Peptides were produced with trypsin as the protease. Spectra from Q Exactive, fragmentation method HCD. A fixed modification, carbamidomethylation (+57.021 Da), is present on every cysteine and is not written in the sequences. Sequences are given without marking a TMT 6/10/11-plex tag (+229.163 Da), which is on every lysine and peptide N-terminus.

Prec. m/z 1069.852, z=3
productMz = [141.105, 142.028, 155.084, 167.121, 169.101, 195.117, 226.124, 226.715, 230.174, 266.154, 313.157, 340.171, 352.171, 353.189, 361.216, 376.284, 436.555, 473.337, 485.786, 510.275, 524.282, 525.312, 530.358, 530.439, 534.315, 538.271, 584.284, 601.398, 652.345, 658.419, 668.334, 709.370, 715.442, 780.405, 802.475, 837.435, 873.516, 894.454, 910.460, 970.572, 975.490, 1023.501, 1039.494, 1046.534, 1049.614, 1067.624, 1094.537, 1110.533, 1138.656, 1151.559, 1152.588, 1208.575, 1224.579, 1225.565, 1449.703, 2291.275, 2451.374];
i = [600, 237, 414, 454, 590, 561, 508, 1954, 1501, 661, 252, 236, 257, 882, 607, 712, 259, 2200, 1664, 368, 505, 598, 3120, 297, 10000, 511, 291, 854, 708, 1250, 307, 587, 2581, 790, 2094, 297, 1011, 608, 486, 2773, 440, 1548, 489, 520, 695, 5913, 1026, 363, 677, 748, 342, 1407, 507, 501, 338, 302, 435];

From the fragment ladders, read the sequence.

With a charge of 3+, the precursor at m/z 1069.852 amounts to 3206.534 Da as a neutral molecule.

y ladder from the C-terminus, baseline water + proton = 19.018:
y1 376.284: +357.266 = K(+229.16)
y2 473.337: +97.053 = P
y3 530.358: +57.021 = G
y4 601.398: +71.040 = A
y5 658.419: +57.021 = G
y6 715.442: +57.023 = G
y7 802.475: +87.033 = S
y8 873.516: +71.041 = A
y9 970.572: +97.056 = P
y10 1067.624: +97.052 = P
y11 1138.656: +71.032 = A
End of the y ladder to MH+: 2068.89 = a gap of unknown composition

b ions: N-terminus first, starting mass one proton (1.007):
b1 361.216: +360.209 = M with the terminal +229.16
b2 524.282: +163.066 = Y
b3 652.345: +128.063 = Q
b4 709.370: +57.025 = G
b5 780.405: +71.035 = A
b6 837.435: +57.030 = G
b7 894.454: +57.019 = G
b8 1023.501: +129.047 = E
b9 1094.537: +71.036 = A
b10 1151.559: +57.022 = G
b11 1208.575: +57.016 = G

From b 1208.575, y 1138.656 and the neutral mass: 861.32 = a gap of unknown composition

Partial sequence: MYQGAGGEAGG[861.32]APPASGGAGPK.

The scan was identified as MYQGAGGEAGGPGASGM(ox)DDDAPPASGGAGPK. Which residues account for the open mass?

The gap of 861.32 is PGASGM(ox)DDD, calculated 861.281.
Calculated mass 3206.465 Da; observed 3206.534 Da.

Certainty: 98%
Ions assigned: internal AP-CO = 141.11, internal GP = 155.08, internal PP-CO = 167.12, internal AP = 169.10, internal PP = 195.12, internal PGA = 226.12, intact tag = 230.17, internal APP = 266.15, internal PGAS = 313.16, internal PPAS = 353.19, b1 = 361.22, y1 = 376.28, y2 = 473.34, y9++ = 485.79, b2 = 524.28, y10-H2O++ = 525.31, y3 = 530.36, y10++ = 534.32, y4 = 601.40, b3 = 652.35, y5 = 658.42, b4 = 709.37, y6 = 715.44, b5 = 780.41, y7 = 802.48, b6 = 837.44, y8 = 873.52, b7 = 894.45, y9 = 970.57, b8 = 1023.50, y10-H2O = 1049.61, y10 = 1067.62, b9 = 1094.54, y11 = 1138.66, b10 = 1151.56, b11 = 1208.58